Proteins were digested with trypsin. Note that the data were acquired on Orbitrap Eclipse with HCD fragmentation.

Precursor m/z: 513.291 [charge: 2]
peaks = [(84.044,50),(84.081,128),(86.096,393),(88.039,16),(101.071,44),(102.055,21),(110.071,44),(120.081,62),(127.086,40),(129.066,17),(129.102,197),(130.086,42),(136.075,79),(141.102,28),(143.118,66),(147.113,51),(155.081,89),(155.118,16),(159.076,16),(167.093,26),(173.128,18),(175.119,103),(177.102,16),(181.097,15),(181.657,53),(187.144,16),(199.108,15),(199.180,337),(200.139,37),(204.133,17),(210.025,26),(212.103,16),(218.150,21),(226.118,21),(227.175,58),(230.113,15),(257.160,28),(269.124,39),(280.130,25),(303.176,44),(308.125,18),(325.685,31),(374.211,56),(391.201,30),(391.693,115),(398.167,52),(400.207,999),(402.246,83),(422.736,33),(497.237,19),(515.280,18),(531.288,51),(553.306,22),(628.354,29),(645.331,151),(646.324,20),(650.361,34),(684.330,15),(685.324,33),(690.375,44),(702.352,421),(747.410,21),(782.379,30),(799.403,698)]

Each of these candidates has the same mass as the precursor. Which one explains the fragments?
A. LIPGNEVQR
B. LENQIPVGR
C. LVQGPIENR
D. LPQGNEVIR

A fits best.

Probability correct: 99%
Peak assignments:
84.044  E-H2O immonium
86.096  L/I immonium
101.071  Q immonium
102.055  E immonium
127.086  int(PG-CO)
155.081  int(PG)
175.119  y1
199.180  a2
227.175  b2
269.124  int(PGN)
303.176  y2
391.201  y7-H2O++
391.693  y7-NH3++
398.167  int(PGNE)
400.207  y7++
402.246  y3
497.237  int(PGNEV)
531.288  y4
645.331  y5
685.324  y6-NH3
702.352  y6
782.379  y7-NH3
799.403  y7